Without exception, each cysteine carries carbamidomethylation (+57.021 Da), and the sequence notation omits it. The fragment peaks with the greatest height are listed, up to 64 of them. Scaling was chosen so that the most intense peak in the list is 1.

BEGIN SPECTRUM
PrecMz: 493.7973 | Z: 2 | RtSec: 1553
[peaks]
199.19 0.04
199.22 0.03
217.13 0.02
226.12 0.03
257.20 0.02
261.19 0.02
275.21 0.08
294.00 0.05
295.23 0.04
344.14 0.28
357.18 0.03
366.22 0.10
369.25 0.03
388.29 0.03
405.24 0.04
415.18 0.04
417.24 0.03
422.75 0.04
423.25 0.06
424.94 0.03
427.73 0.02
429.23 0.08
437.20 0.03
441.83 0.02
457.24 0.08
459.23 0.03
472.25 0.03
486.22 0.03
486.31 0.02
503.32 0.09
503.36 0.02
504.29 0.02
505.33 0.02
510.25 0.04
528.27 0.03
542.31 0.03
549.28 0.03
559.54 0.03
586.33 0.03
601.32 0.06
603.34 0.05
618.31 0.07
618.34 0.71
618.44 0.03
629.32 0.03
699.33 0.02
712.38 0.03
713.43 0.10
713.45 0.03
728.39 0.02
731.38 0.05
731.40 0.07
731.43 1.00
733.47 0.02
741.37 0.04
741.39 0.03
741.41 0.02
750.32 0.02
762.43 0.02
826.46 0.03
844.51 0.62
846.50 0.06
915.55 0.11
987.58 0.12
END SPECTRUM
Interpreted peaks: 275.21 = y2 +KK, 388.29 = y3 +L, 503.32 = y4 +D, 618.34 = y5 +D, 731.43 = y6 +L, 844.51 = y7 +I, 915.55 = y8 +A, 369.25 = b4, 712.38 = b7 +DDL, 257.20 = y2-H2O, 601.32 = y5-NH3, 344.14 = int LDD
Possible sequences:
#1 AAILDDLKK: 0.99
Mods: none
Calculated mass: 985.5808 Da
Error: -0.8 ppm
Explained intensity: 60%
Bond coverage: 7 of 8
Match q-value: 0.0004
Protein: Molybdopterin-guanine dinucleotide biosynthesis protein A (CCNA_02098, A0A0H3C9I1)
Residues: 57-65

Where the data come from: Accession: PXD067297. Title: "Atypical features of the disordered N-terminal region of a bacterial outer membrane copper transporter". The biological source of the sample is Caulobacter vibrioides NA1000. Sample details: strain: NA1000; medium: PYE. Peptides were generated by digestion with trypsin. Instrument: timsTOF Pro.